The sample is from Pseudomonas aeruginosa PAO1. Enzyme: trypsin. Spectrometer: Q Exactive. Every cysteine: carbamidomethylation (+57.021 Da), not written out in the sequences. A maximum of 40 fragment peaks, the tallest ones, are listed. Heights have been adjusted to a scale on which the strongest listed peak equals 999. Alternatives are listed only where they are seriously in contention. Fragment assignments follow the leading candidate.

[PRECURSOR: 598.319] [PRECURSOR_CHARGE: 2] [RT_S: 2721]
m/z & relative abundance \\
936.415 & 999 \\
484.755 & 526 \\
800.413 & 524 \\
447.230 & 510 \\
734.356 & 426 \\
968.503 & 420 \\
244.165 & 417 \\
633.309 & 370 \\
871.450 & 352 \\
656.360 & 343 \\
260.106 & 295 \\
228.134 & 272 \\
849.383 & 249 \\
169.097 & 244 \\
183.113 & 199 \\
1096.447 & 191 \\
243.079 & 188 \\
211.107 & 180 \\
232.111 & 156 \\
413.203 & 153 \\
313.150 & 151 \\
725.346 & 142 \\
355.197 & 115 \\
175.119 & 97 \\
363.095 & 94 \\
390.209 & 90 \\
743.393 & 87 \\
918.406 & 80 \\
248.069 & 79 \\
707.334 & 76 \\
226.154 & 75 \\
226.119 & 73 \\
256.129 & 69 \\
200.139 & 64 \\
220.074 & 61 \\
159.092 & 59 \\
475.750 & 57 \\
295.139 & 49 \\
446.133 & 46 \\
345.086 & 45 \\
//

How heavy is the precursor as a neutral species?
Applying (m/z − 1.00728) × 2 yields 1194.623 Da.

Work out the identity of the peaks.
- 244.165: y2 +PK
- 656.360: y6
- 743.393: y7 +S
- 800.413: y8 +G
- 871.450: y9 +A
- 968.503: y10 +P
- 484.755: y10^2
- 228.134: b2 +LN
- 226.154: y2-18
- 355.197: y3-18
- 475.750: y10-18^2
- 211.107: b2-17
- 707.334: b8-17
- 200.139: a2
- 226.119: internal PAG
- 313.150: internal PAGS
- 413.203: internal PSVE

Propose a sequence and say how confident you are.
LNPAGSPSVEPK [99%]
Probable co-eluting peptide: VCSDTWGGSAR, charge 2, m/z 598.26; its peaks: y1 175.119, b2 260.106, y4 390.209, y5 447.230, y6 633.309, y7 734.356, y8 849.383, y9 936.415, y10 1096.447